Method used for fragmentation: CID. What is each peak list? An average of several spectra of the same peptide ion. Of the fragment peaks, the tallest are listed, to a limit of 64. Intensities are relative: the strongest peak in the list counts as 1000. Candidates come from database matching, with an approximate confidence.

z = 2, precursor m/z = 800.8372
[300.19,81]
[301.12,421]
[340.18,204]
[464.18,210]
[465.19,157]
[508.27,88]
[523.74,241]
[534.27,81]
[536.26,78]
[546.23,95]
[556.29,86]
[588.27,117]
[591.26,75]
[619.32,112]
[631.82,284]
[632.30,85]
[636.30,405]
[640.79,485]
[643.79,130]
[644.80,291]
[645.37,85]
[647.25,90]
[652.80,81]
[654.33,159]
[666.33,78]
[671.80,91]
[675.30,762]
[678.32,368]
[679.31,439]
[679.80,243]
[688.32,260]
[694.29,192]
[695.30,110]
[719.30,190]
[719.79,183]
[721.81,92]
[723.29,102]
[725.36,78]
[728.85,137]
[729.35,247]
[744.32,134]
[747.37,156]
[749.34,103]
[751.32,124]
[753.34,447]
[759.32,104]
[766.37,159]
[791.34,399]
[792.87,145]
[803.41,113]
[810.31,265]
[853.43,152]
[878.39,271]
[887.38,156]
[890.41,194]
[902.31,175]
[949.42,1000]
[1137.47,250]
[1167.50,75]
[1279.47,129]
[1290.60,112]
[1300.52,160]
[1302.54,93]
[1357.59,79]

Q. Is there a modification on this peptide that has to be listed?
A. Modified: yes (carbamidomethylation on C5 and carbamidomethylation on C8).

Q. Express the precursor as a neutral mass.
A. The neutral mass is 1599.660 Da, from (m/z − 1.00728) × 2.

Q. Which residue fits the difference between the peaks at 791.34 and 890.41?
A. gap=99.07; residue=valine (V); residue mass=99.07

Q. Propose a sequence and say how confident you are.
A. YHYSC[Carbamidomethyl]VPC[Carbamidomethyl]PDFR
Confidence: very strong
Other contenders: n/a

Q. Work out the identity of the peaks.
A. {"534.27": "y4", "694.29": "y5", "791.34": "y6", "890.41": "y7", "1137.47": "y9", "1300.52": "y10", "719.30": "y11(2+)", "301.12": "b2", "464.18": "b3", "810.31": "b6", "1279.47": "b10", "695.30": "y5 13C", "719.79": "y11(2+) 13C"}

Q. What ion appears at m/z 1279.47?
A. Ion b10 is the peak at m/z 1279.47: the first 10 residues (YHYSCVPCPD), charge 1+.

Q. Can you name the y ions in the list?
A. y4, y5, y6, y7, y9, y10 and y11.

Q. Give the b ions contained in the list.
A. b2, b3, b6 and b10.